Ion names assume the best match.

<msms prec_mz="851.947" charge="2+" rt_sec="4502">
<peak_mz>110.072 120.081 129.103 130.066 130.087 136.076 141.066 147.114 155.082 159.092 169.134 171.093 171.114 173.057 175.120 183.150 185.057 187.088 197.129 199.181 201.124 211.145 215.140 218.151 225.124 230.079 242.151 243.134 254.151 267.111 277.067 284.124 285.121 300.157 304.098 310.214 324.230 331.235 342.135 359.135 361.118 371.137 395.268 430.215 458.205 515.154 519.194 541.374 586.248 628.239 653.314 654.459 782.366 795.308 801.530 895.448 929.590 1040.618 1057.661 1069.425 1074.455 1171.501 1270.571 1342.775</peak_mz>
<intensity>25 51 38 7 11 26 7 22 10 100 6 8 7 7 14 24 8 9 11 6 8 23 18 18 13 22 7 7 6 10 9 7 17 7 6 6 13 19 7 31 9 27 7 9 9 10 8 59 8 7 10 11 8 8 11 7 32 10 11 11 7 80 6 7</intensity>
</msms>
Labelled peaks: 541.374 is y5, 120.081 is imm. F, 129.103 is y1-H2O, 929.590 is y9, 230.079 is b3, 147.114 is y1, 331.235 is y3, 218.151 is y2, 324.230 is int(LPI), 130.087 is y1-NH3, 654.459 is y6, 801.530 is y7, 1040.618 is y10-NH3, 515.154 is b6-H2O, 361.118 is b4, 201.124 is y2-NH3, 1342.775 is y13, 395.268 is int(PILA), 628.239 is b7-H2O, 173.057 is b2, 304.098 is int(DGM)
Top candidate: GDGMGDLQGAFLPILAK
How sure: 99%
Other contenders: none found
Elemental formula: C76H123N19O23S
Calculated monoisotopic mass: 1701.8760 Da
Intensity explained: 37%
Bond coverage: 10 of 16
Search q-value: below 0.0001
Measured neutral mass: 1701.879 Da
Order not fixed by the main ion series: G1-D2, G5-Q8, G9-A10, P13-I14

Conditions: The proteins had been digested by trypsin. Peptides were fragmented with HCD.